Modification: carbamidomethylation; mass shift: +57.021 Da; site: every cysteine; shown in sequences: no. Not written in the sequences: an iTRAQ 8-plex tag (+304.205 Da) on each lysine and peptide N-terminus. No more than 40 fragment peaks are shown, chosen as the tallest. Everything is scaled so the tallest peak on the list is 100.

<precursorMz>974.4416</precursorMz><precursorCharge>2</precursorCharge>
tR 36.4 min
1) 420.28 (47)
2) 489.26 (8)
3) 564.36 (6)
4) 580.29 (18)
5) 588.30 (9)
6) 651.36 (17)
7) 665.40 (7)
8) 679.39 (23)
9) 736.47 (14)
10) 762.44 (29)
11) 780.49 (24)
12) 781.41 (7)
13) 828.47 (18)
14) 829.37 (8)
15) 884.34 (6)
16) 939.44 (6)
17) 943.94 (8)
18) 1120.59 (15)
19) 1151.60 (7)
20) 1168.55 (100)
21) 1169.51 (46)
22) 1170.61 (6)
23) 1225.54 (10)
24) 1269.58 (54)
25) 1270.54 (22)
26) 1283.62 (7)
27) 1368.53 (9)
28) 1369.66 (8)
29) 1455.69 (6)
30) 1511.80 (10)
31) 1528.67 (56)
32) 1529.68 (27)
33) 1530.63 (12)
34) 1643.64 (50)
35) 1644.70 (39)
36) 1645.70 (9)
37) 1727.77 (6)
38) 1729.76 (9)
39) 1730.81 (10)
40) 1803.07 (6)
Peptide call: DCVTPNEYTAACSR, 99%
Calculated monoisotopic mass: 1946.8769 Da; Error: -4.2 ppm; Bond coverage: 8 of 13; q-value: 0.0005; Observed mass: 1946.869 Da
Peak labels:
1) 420.28 (47) = b1
2) 489.26 (8) = unassigned
3) 564.36 (6) = y5
4) 580.29 (18) = b2
5) 588.30 (9) = unassigned
6) 651.36 (17) = a3
7) 665.40 (7) = y6
8) 679.39 (23) = b3
9) 736.47 (14) = unassigned
10) 762.44 (29) = b4-H2O
11) 780.49 (24) = b4
12) 781.41 (7) = b4+i
13) 828.47 (18) = y7
14) 829.37 (8) = y7+i
15) 884.34 (6) = unassigned
16) 939.44 (6) = y8-H2O
17) 943.94 (8) = unassigned
18) 1120.59 (15) = b7
19) 1151.60 (7) = y10-NH3
20) 1168.55 (100) = y10
21) 1169.51 (46) = y10+i
22) 1170.61 (6) = unassigned
23) 1225.54 (10) = unassigned
24) 1269.58 (54) = y11
25) 1270.54 (22) = y11+i
26) 1283.62 (7) = b8
27) 1368.53 (9) = y12
28) 1369.66 (8) = y12+i
29) 1455.69 (6) = b10
30) 1511.80 (10) = unassigned
31) 1528.67 (56) = y13
32) 1529.68 (27) = y13+i
33) 1530.63 (12) = unassigned
34) 1643.64 (50) = unassigned
35) 1644.70 (39) = unassigned
36) 1645.70 (9) = unassigned
37) 1727.77 (6) = unassigned
38) 1729.76 (9) = unassigned
39) 1730.81 (10) = unassigned
40) 1803.07 (6) = unassigned

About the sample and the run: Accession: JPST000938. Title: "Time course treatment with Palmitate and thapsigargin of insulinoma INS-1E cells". This sample is of Rattus rattus origin. Digestion of the proteins employed trypsin. Peptides were fragmented with CID and the spectra were recorded on LTQ Orbitrap Velos. Fragment m/z values are accurate only to about 0.5.